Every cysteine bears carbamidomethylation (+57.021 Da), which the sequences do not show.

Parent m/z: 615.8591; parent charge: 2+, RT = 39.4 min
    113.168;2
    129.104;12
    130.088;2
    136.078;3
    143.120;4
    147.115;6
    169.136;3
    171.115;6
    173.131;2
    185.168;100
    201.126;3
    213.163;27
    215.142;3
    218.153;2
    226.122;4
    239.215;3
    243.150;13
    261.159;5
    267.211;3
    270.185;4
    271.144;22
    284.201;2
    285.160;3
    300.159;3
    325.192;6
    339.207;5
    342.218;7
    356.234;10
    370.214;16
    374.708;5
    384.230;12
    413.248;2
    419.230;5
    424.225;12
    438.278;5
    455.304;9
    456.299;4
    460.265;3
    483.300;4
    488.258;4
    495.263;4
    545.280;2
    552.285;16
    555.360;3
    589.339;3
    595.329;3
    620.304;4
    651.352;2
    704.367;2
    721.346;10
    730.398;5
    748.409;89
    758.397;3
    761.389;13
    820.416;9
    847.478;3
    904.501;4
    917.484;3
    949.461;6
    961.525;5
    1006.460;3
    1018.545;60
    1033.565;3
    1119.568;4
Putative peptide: VIGGGVPVGAYGGK
Chance of being right: 90%
Modifications: none
Formula: C56H91N15O16
Theoretical neutral mass: 1229.6768 Da
Precursor mass error: +21.8 ppm
Explained intensity: 75%
Backbone bonds with an ion: 11 of 13
Protein: Glutamate-1-semialdehyde 2,1-aminomutase (hemL, A0AAW8RCU7)
Protein positions: 269-282
Organism: Carnobacterium divergens
Precursor neutral mass: 1229.704 Da
Residues whose order the peaks leave open: V1-I2
Ion assignments: y1-H2O (129.104) | y1-NH3 (130.088) | imm. Y (136.078) | internal-IG-CO (143.120) | y1 (147.115) | internal-IG (171.115) | a2 (185.168) | b2 (213.163) | y3-H2O (243.150) | y3 (261.159) | b3 (270.185) | internal-GGGV (271.144) | internal-IGGG (285.160) | internal-PVGA (325.192) | a5 (356.234) | y8²⁺ (374.708) | b5 (384.230) | y4 (424.225) | a6 (455.304) | b6 (483.300) | internal-PVGAY (488.258) | y5 (495.263) | internal-PVGAYG (545.280) | y6 (552.285) | y7 (651.352) | y8 (748.409) | y9 (847.478) | y10 (904.501) | y11 (961.525) | y12 (1018.545)
Apparently also in the isolation window: VDKIVINM[Oxidation]GVGDAVSNAK (3+, m/z 616.01): y2 (218.153) | y4 (419.230) | b5 (555.360) | y6 (589.339) | y7 (704.367) | y8 (761.389) | y10 (917.484)

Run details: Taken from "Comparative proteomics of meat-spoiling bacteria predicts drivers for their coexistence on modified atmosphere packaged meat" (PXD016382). Sample details: material: bacterial cells; medium: meat simulation medium; time: exponential growth phase. The proteins were cleaved with trypsin. The measurements used Q Exactive HF-X as the mass spectrometer and HCD for fragmentation.